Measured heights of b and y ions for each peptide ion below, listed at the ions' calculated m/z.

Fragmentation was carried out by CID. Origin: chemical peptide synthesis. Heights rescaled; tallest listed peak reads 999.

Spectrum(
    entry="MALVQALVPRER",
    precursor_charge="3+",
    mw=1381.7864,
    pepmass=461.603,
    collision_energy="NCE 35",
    data={590.862: (999, "y10++"), 626.380: (752, "y11++"), 534.320: (405, "y9++"), 484.785: (295, "y8++"), 328.696: (226, "y5++"), 203.085: (203, "b2"), 316.169: (145, "b3"), 175.119: (134, "y1"), 420.756: (87, "y7++"), 415.237: (60, "b4"), 727.417: (45, "b7"), 385.238: (25, "y6++"), 279.161: (21, "y4++"), 543.296: (11, "b5"), 656.384: (9, "y5"), 614.333: (7, "b6"), 557.315: (6, "y4"), 540.323: (5, "b10++"), 826.486: (4, "b8"), 304.162: (2, "y2"), 604.845: (2, "b11++"), 230.635: (2, "y3++"), 769.468: (1, "y6"), 460.263: (1, "y3"), 968.564: (1, "y8")}
)

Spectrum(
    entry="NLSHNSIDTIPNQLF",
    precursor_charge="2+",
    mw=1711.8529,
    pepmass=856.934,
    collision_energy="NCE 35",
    data={1095.543: (999, "b10"), 618.325: (789, "y5"), 774.394: (676, "b14++"), 947.483: (213, "y8"), 717.852: (98, "b13++"), 766.384: (86, "b7"), 731.409: (63, "y6"), 982.459: (52, "b9"), 441.209: (42, "b8++"), 881.411: (34, "b8"), 566.268: (17, "b5"), 832.456: (16, "y7"), 1060.567: (15, "y9"), 743.370: (13, "y13++"), 653.300: (13, "b6"), 1306.639: (12, "b12"), 407.229: (10, "y3"), 699.854: (10, "y12++"), 1434.697: (9, "b13"), 521.272: (8, "y4"), 1192.596: (7, "b11"), 548.275: (7, "b10++"), 1547.781: (7, "b14"), 799.912: (6, "y14++"), 596.801: (6, "b11++"), 452.225: (6, "b4"), 1147.599: (4, "y10"), 1485.733: (3, "y13"), 1261.642: (3, "y11"), 383.696: (3, "b7++"), 315.166: (3, "b3"), 279.170: (2, "y2"), 1398.701: (1, "y12")}
)

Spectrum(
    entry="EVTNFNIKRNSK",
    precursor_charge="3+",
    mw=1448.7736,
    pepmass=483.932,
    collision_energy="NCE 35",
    data={611.339: (999, "y10++"), 560.815: (352, "y9++"), 503.793: (333, "y8++"), 430.259: (238, "y7++"), 551.804: (191, "b9++"), 504.289: (125, "y4"), 652.341: (120, "b11++"), 373.238: (39, "y6++"), 229.118: (35, "b2"), 316.696: (25, "y5++"), 660.873: (25, "y11++"), 473.753: (23, "b8++"), 348.188: (9, "y3"), 591.277: (9, "b5"), 252.648: (9, "y4++"), 444.209: (8, "b4"), 147.113: (8, "y1"), 608.825: (6, "b10++"), 234.145: (4, "y2"), 330.166: (3, "b3"), 705.320: (3, "b6"), 818.404: (2, "b7"), 745.468: (1, "y6"), 632.384: (1, "y5")}
)

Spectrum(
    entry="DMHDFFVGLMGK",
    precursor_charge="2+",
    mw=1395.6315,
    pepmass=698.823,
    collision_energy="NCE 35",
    data={575.789: (999, "y10++"), 641.310: (353, "y11++"), 1013.512: (342, "y9"), 898.486: (220, "y8"), 505.280: (159, "y5"), 751.417: (142, "y7"), 646.229: (141, "b5"), 892.366: (109, "b7"), 499.161: (102, "b4"), 1062.471: (100, "b9"), 604.349: (96, "y6"), 384.134: (94, "b3"), 793.297: (72, "b6"), 1193.512: (67, "b10"), 335.175: (67, "y3"), 949.387: (49, "b8"), 1150.571: (47, "y10"), 1250.533: (24, "b11"), 448.259: (23, "y4"), 204.134: (18, "y2"), 531.739: (10, "b9++"), 507.260: (9, "y9++"), 597.260: (8, "b10++"), 475.197: (5, "b8++"), 397.152: (5, "b6++"), 376.212: (4, "y7++"), 247.075: (3, "b2")}
)

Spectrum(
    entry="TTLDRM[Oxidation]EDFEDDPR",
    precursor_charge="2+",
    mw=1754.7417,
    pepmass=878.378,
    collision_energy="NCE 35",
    data={1484.585: (999, "b12"), 272.172: (359, "y2"), 778.337: (142, "y6"), 978.420: (131, "b8"), 1369.558: (89, "b11"), 663.275: (70, "y10++"), 387.199: (33, "y3"), 863.393: (29, "b7"), 1254.531: (15, "b10"), 827.854: (14, "y13++"), 893.364: (12, "y7"), 791.322: (11, "b13++"), 1440.570: (11, "y11"), 1125.488: (11, "b9"), 631.268: (10, "y5"), 502.226: (10, "y4"), 627.769: (9, "b10++"), 587.315: (8, "b5"), 734.350: (8, "b6"), 447.185: (6, "y7++"), 432.200: (4, "b7++"), 563.248: (4, "b9++"), 742.796: (4, "b12++"), 1022.406: (3, "y8"), 685.282: (3, "b11++"), 431.214: (2, "b4"), 1325.543: (1, "y10"), 1169.442: (1, "y9"), 316.187: (1, "b3")}
)